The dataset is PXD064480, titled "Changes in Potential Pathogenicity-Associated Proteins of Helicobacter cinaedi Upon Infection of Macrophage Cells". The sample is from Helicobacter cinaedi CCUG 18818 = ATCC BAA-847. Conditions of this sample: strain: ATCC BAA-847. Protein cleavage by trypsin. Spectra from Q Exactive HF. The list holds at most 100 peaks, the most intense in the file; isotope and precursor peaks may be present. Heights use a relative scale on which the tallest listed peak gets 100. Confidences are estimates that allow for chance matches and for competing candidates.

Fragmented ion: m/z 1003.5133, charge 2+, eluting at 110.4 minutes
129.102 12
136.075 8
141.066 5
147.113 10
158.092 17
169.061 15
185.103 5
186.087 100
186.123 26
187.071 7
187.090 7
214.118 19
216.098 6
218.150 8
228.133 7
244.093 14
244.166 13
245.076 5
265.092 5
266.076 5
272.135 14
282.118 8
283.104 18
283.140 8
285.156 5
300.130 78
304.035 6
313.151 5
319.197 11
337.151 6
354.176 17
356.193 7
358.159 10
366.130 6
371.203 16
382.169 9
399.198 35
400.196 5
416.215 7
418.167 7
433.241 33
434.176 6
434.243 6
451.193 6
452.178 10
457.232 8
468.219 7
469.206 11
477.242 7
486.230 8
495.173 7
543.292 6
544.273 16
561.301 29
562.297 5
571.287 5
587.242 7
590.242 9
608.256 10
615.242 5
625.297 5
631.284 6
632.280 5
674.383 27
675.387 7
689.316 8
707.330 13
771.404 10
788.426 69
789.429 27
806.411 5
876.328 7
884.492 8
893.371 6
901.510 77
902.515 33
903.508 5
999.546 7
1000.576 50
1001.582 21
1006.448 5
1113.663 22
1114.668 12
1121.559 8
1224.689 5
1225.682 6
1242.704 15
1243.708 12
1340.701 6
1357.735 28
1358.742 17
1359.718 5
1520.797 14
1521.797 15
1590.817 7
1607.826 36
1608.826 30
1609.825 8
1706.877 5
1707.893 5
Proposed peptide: NANVSYDELVINLQNTAK [high]
Share of listed intensity explained: 81%; Bonds covered: 16 of 17; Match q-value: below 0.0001; Protein match: Methyl-accepting chemotaxis protein (HCBAA847_1207, A0AAI8QGA0)
Explained peaks:
y1: 147.113
y2: 218.150
y3: 319.197
y4: 433.241
y5: 561.301
y6: 674.383
y7: 788.426
y8: 901.510
y9: 1000.576
y10: 1113.663
y11: 1242.704
y12: 1357.735
y13: 1520.797
y14: 1607.826
b2: 186.087
b3: 300.130
b4: 399.198
b5: 486.230
b8: 893.371
b9: 1006.448
y1-H2O: 129.102
y4-NH3: 416.215
y5-H2O: 543.292
y5-NH3: 544.273
y7-NH3: 771.404
y11-H2O: 1224.689
y11-NH3: 1225.682
y12-NH3: 1340.701
b2-NH3: 169.061
b3-H2O: 282.118
b3-NH3: 283.104
b4-NH3: 382.169
b5-H2O: 468.219
b5-NH3: 469.206
b6-H2O: 631.284
a2: 158.092
a3: 272.135
a4: 371.203
internal-NV-CO: 186.123
internal-NV: 214.118
internal-NT: 216.098
internal-IN: 228.133
internal-DE: 245.076
internal-ANV: 285.156
internal-NLQ: 356.193
internal-DEL: 358.159
internal-SYD: 366.130
internal-DELV: 457.232
internal-SYDE: 495.173
immonium Y: 136.075
b2 isotope: 187.090
y4 isotope: 434.243
y6 isotope: 675.387
y7 isotope: 789.429
y8 isotope: 902.515
y9 isotope: 1001.582
y10 isotope: 1114.668
y11 isotope: 1243.708
y12 isotope: 1358.742
y13 isotope: 1521.797
y14 isotope: 1608.826
y14 2nd isotope: 1609.825